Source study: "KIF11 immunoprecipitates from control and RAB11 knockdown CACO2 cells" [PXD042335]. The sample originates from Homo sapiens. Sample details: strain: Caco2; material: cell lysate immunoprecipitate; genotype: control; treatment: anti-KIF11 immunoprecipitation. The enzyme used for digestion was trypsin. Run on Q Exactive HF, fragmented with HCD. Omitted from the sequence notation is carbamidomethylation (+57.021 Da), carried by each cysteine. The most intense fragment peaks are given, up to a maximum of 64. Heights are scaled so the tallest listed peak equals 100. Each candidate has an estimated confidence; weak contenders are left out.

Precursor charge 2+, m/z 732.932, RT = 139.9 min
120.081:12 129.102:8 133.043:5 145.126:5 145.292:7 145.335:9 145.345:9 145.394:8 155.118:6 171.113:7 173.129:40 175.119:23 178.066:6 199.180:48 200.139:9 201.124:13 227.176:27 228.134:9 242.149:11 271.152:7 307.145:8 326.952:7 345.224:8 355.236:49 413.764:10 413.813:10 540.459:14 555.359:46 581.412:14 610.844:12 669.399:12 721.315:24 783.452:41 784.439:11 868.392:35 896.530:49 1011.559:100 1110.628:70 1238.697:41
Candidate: LIQVDLNNPIAVR, probability 99%
Theoretical neutral mass: 1463.8460 Da
Explained intensity: 68%
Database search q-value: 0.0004
Residues whose order the peaks leave open: P9-I10, A11-V12
Peak assignments: 171.113 = internal-AV | 175.119 = y1 | 199.180 = a2 | 200.139 = internal-QV-CO | 227.176 = b2 | 228.134 = internal-QV | 242.149 = internal-IQ | 345.224 = y3 | 355.236 = b3 | 555.359 = y5 | 610.844 = y11-H2O^2 | 669.399 = y6 | 783.452 = y7 | 896.530 = y8 | 1011.559 = y9 | 1110.628 = y10 | 1238.697 = y11